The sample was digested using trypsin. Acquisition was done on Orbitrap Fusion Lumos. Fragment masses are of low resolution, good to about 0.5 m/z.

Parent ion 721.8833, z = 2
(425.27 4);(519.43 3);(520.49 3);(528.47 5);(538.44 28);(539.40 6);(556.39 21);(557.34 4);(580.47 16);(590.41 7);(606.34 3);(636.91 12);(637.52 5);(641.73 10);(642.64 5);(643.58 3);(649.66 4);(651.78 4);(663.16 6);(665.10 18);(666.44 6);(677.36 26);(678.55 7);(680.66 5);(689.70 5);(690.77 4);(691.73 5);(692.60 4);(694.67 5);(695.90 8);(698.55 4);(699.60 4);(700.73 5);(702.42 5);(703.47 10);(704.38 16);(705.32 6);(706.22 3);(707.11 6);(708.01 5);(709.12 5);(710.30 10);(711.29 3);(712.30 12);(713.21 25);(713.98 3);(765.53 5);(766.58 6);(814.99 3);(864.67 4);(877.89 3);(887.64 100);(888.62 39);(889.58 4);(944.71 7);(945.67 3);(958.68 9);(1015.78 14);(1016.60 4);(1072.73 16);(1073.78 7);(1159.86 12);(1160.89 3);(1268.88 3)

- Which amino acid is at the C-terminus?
  Arginine (R)

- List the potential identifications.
  GLLSGGAPLSADTQR
Confidence: 0.99

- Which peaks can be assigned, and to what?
  y4 (519.43), b7-H2O (538.44), b7-H2O+i (539.40), b7 (556.39), b7+i (557.34), y12^2 (580.47), y5 (590.41), y13^2 (636.91), y6 (677.36), y6+i (678.55), precursor-H2O^2 (713.21), b9 (766.58), y8 (887.64), y8+i (888.62), y9 (958.68), y10 (1015.78), y10+i (1016.60), y11 (1072.73), y11+i (1073.78), y12 (1159.86), y12+i (1160.89), b14 (1268.88)

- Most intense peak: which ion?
  At m/z 887.64 the ion is y8, which denotes the last 8 residues (PLSADTQR), charge 1+.

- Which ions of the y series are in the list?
  y4, y5, y6, y8, y9, y10, y11, y12 and y13.

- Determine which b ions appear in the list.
  b7, b9 and b14.